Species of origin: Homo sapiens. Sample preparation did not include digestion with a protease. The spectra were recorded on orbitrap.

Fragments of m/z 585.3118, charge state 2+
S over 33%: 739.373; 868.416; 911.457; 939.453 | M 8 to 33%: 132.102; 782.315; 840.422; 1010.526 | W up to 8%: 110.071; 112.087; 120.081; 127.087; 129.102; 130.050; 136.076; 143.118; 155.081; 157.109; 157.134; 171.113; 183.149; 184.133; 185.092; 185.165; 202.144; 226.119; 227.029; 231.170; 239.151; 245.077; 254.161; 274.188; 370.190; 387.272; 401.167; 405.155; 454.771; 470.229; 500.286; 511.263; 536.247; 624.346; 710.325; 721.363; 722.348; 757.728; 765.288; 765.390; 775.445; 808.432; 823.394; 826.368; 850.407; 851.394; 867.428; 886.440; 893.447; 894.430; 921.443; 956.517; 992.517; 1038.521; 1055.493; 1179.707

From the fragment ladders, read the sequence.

The precursor ion at m/z 585.3118 carries charge 2+, so its neutral mass is 1168.609 Da.

b fragments, read from the N-terminus, starting with one proton (1.007):
b2 254.161: +253.154 = a gap, perhaps P + R
b4 511.263: +257.102 = a gap, perhaps A + W, or E + Q
b5 624.346: +113.083 = L/I
b6 739.373: +115.027 = D
b7 868.416: +129.043 = E
b8 939.453: +71.037 = A
b9 1038.521: +99.068 = V
Step from the last b ion to MH+ less water: 113.08 = L/I

What the steps support is [253.154][257.102]LDEAVL; they leave the rest open. L = Leu or Ile.

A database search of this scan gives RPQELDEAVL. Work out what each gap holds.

253.154: RP, 253.154 by calculation
257.102: QE, 257.101 by calculation
The whole peptide comes to 1168.609 Da, against 1168.609 measured.

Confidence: 99%
Peaks accounted for:
mz,ion
112.087,immonium R-NH3
132.102,y1
143.118,internal AV-CO
171.113,internal AV
226.119,internal PQ
231.170,y2
245.077,internal DE
254.161,b2
370.190,b6²⁺
470.229,b8²⁺
511.263,b4
624.346,b5
721.363,b6-H2O
722.348,b6-NH3
739.373,b6
840.422,a7
850.407,b7-H2O
851.394,b7-NH3
868.416,b7
911.457,a8
921.443,b8-H2O
939.453,b8
1010.526,a9
1038.521,b9